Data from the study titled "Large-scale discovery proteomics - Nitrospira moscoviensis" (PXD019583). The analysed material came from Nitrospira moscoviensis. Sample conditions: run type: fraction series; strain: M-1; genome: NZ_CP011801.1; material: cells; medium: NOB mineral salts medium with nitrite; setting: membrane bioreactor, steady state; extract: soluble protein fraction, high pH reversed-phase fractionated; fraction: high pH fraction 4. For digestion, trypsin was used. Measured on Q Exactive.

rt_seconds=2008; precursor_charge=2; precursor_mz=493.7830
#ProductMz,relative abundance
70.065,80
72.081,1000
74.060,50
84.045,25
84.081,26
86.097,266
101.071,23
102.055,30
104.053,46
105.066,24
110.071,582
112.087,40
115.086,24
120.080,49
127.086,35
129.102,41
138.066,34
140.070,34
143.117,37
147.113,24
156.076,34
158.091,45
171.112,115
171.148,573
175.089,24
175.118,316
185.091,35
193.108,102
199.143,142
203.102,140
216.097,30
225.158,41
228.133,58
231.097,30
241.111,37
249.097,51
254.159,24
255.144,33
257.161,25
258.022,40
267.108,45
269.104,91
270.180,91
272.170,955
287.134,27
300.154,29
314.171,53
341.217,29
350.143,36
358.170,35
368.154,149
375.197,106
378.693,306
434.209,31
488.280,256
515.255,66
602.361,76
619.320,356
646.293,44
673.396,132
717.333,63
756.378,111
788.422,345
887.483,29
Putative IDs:
1) VVDALSQVR, high
PTMs: none | Calculated monoisotopic mass: 985.5556 Da | Precursor mass error: -4.2 ppm | Matched intensity: 40% | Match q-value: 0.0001 | Protein: Amidophosphoribosyltransferase (purF, A0A0K2GAX0) | Location: 162-170
Peak labels: 72.081: imm V, 84.045: imm Q-NH3, 86.097: imm L/I, 101.071: imm Q, 112.087: imm R-NH3, 158.091: y1-NH3, 171.148: a2, 175.118: y1, 199.143: b2, 257.161: y2-NH3, 300.154: internal-DAL, 314.171: b3, 602.361: y5, 673.396: y6, 788.422: y7, 887.483: y8